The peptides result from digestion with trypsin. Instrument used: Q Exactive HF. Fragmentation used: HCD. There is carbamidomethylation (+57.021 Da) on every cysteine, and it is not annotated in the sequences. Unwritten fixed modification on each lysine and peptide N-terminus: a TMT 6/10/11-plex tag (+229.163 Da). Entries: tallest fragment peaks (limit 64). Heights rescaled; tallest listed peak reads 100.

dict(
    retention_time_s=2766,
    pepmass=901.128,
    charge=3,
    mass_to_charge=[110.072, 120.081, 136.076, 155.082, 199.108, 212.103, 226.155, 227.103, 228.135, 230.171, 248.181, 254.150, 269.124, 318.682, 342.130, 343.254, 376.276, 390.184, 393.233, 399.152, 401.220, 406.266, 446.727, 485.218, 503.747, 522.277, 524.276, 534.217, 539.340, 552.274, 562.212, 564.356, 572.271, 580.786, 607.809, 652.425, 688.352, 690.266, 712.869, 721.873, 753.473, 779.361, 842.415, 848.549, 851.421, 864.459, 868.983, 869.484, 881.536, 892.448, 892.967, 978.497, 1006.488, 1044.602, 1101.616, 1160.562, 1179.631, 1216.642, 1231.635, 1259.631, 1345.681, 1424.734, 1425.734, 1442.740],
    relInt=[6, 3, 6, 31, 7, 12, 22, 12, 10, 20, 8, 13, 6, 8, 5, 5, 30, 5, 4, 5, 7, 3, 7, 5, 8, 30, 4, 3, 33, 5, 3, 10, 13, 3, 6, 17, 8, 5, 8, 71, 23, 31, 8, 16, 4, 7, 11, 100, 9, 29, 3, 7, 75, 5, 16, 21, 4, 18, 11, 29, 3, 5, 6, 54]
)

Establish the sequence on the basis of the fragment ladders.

The neutral mass is 2700.362 Da for the 3+ precursor at m/z 901.128.

y series | from C-terminus | start H2O + H+ (19.018):
y1 376.276: +357.258 = K(+229.16)
y2 539.340: +163.064 = Y
y3 652.425: +113.085 = L/I
y4 753.473: +101.048 = T
y5 881.536: +128.063 = Q
y6 1044.602: +163.066 = Y
y7 1101.616: +57.014 = G
y8 1216.642: +115.026 = maybe D
y9 1345.681: +129.039 = E
y10 1442.740: +97.059 = P
The whole peptide (MH+) lies 1258.63 above the last y ion, matching an unresolved gap

Here is the b series, read from the N-terminus and starting from a proton (1.007):
b1 393.233: +392.226 = Y with the terminal +229.16
b2 522.277: +129.044 = E
b4 779.361: +257.084 = a gap (could be C(+57.02) + P, or E + Q, in either order)
b5 892.448: +113.087 = L/I
b6 1006.488: +114.040 = N
b8 1160.562: +154.074 = a gap (could be G + P, in either order)
b9 1259.631: +99.069 = V

Result: YE[gap 257.084]LN[gap 154.074]VPE[gap 115.026]GYQTLYK, incomplete where a mass is shown. Leu and Ile weigh the same, so both are written L.

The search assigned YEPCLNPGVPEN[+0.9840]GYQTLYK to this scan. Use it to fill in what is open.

PC[+57.0215] weighs 257.083, for the gap of 257.084.
PG weighs 154.074, for the gap of 154.074.
N[+0.9840] weighs 115.027, for the gap of 115.026.
Calculated mass 2700.351 Da; observed 2700.362 Da.

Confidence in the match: 0.99
Ion assignments: 376.276 [y1], 539.340 [y2], 652.425 [y3], 753.473 [y4], 881.536 [y5], 1044.602 [y6], 1101.616 [y7], 1216.642 [y8], 1345.681 [y9], 1442.740 [y10], 721.873 [y10++], 393.233 [b1], 522.277 [b2], 779.361 [b4], 892.448 [b5], 1006.488 [b6], 1160.562 [b8], 1259.631 [b9], 1424.734 [y10-H2O], 712.869 [y10-H2O++], 978.497 [a6], 1231.635 [a9], 155.082 [PG internal], 199.108 [EP-CO internal], 212.103 [NP internal], 227.103 [EP internal], 228.135 [LN internal], 254.150 [PGV internal], 269.124 [NPG internal], 342.130 [PEN[+0.9840] internal], 399.152 [PEN[+0.9840]G internal], 485.218 [PCLN internal], 562.212 [PEN[+0.9840]GY internal], 136.076 [imm(Y)], 230.171 [cleaved tag], 1425.734 [y10-H2O isotope]